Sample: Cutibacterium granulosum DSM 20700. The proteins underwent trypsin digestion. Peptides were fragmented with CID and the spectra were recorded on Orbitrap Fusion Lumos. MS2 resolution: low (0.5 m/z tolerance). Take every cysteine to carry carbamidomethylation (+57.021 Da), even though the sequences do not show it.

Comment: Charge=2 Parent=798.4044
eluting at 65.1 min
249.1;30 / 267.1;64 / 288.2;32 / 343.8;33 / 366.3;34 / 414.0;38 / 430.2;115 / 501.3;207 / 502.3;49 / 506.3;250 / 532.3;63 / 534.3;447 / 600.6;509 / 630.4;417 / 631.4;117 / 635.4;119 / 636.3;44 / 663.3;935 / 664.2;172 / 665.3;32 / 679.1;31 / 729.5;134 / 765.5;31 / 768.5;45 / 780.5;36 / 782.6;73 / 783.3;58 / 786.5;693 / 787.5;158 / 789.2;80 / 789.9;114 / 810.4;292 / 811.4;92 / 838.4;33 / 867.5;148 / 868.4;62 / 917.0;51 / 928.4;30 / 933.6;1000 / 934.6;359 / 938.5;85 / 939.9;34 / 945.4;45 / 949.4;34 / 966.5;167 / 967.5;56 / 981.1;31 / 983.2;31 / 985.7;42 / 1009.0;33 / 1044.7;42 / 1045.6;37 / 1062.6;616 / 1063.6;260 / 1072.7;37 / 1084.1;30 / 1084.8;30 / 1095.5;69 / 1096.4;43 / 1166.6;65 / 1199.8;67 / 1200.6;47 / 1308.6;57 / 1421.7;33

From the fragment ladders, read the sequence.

The neutral mass of the precursor (m/z 798.4044, 2+) is 1594.794 Da.

Stepping through the y ions from the C-terminus, beginning from water plus a proton (19.018):
y2 288.2: +269.2 = a gap (could be L/I + R, in either order)
y4 430.2: +142.0 = possibly A + A
y5 501.3: +71.1 = A
y6 630.4: +129.1 = E
y7 729.5: +99.1 = V
y8 786.5: +57.0 = G
y9 933.6: +147.1 = F
y10 1062.6: +129.0 = E
y11 1199.8: +137.2 = H
MH+ minus the last y ion: 396.0 = a gap of unknown composition

The b ladder begins at 1.007 (a proton) and is read from the N-terminus:
b? 534.3: +533.3 = a gap of unknown composition
b? 663.3: +129.0 = E
b? 810.4: +147.1 = F
b? 867.5: +57.1 = G
b? 966.5: +99.0 = V
b? 1095.5: +129.0 = E
b? 1166.6: +71.1 = A
b? 1308.6: +142.0 = possibly A + A
b? 1421.7: +113.1 = L/I
MH+ minus water minus the last b ion: 156.1 = R

These singly charged ions give only part of the sequence: <gap 396.0>HEFGVEA<gap 142.0>LR. L stands for leucine or isoleucine, which have the same mass.

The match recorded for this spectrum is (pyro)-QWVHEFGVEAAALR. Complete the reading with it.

- (pyro)-QWV: calculated 396.180, observed 396.0
- AA: calculated 142.074, observed 142.0
Its calculated mass is 1594.789 Da, and the precursor gives 1594.794.

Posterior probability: 99%
Explained peaks: y2 288.2; y4 430.2; y5 501.3; y5 isotope 502.3; a4 506.3; b4 534.3; y11++ 600.6; y6 630.4; y6 isotope 631.4; a5 635.4; b5 663.3; b5 isotope 664.2; y7 729.5; y8-H2O 768.5; a6 782.6; y8 786.5; y8 isotope 787.5; precursor-H2O++ 789.2; b6 810.4; b6 isotope 811.4; b7 867.5; b7 isotope 868.4; y9 933.6; y9 isotope 934.6; a8 938.5; b8 966.5; b8 isotope 967.5; y10-H2O 1044.7; y10 1062.6; y10 isotope 1063.6; b9 1095.5; b9 isotope 1096.4; b10 1166.6; y11 1199.8; b12 1308.6; b13 1421.7